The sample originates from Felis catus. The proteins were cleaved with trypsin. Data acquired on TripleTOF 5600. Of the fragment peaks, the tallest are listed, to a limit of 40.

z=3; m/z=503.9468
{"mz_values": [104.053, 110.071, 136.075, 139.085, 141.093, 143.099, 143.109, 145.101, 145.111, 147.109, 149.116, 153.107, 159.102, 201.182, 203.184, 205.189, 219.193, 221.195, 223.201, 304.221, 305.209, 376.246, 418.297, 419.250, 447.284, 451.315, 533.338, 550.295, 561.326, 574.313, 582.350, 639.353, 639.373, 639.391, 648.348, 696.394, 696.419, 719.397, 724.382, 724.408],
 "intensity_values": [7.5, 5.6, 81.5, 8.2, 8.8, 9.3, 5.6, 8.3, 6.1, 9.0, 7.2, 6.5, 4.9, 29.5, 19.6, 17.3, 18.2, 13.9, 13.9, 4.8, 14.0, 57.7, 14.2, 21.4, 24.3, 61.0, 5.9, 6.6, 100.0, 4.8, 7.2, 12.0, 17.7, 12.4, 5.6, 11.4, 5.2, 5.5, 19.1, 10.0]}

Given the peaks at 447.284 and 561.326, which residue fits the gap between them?
Gap: 114.042 | Match: asparagine (N) | Residue mass: 114.043

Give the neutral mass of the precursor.
1508.819 Da, which is the difference m/z − 1.00728 multiplied by 3.

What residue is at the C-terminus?
Lysine, symbol K.

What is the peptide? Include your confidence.
(itraq8)-AANYFGMK(itraq8) (99%)

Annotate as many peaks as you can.
104.053 is imm M | 136.075 is imm Y | 305.209 is cleaved tag | 376.246 is b1 | 447.284 is b2 | 451.315 is y1 | 533.338 is a3 | 561.326 is b3 | 582.350 is y2 | 639.373 is y3 | 696.394 is a4 | 724.382 is b4

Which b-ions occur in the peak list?
b1, b2, b3 and b4.

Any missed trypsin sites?
None present.